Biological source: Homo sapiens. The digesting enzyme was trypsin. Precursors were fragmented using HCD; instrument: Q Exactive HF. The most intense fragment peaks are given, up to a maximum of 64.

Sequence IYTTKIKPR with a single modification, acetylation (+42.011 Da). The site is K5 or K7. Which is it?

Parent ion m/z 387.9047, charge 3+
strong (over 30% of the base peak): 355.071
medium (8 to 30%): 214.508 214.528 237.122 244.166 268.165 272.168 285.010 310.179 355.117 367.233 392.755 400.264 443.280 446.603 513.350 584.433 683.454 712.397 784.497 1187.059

The site is K5, that is, IYTTK[Acetyl]IKPR. ion(s): y3 at 400.264 and y4 at 513.350 | fits: K5 | does not fit: K7.

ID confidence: very strong, 99%
Peak identities:
- y2, 272.168
- y3, 400.264
- y4, 513.350
- y5, 683.454
- y6, 784.497
- y6^2+, 392.755
- y7^2+, 443.280